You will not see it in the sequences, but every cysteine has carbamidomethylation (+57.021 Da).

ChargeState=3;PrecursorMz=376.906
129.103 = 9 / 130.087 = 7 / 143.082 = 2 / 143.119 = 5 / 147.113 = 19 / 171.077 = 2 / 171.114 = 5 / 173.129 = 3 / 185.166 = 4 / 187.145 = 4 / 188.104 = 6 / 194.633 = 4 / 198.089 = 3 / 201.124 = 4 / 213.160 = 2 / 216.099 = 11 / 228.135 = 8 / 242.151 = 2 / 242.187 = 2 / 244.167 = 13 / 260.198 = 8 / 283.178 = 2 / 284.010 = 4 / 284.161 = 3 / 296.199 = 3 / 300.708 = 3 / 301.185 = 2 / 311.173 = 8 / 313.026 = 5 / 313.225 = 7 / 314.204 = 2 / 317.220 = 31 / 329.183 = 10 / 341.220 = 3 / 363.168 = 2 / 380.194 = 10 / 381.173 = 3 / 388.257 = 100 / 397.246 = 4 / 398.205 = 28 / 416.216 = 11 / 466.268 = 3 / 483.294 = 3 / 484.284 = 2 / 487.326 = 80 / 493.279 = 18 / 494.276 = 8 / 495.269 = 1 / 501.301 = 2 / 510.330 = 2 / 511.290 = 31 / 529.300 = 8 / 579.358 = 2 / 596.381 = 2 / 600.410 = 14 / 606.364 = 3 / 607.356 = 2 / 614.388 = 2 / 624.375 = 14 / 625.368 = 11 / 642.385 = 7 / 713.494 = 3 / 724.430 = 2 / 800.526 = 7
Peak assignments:
129.103 y1-H2O
130.087 y1-NH3
143.119 internal VA-CO
147.113 y1
171.114 internal VA
173.129 internal IS-CO
185.166 internal LV-CO
188.104 a2
194.633 y4^2+
198.089 b2-H2O
201.124 internal IS
213.160 internal LV
216.099 b2
228.135 internal VAG
242.151 internal AGL
242.187 y2-H2O
244.167 y5^2+
260.198 y2
300.708 y6^2+
301.185 a3
311.173 b3-H2O
317.220 y3
329.183 b3
341.220 internal LVAG
388.257 y4
398.205 b4-H2O
416.216 b4
487.326 y5
501.301 a5
511.290 b5-H2O
529.300 b5
600.410 y6
614.388 a6
624.375 b6-H2O
642.385 b6
713.494 y7
724.430 b7-NH3
800.526 y8
Leading candidate: NTISLLVAGLK - 0.99
Modifications: none
Calculated mass: 1127.6914 Da
Matched intensity: 81%
Taxon: Homo sapiens

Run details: This sample is of Homo sapiens origin. Digested with trypsin. The technique used to fragment the peptides was HCD.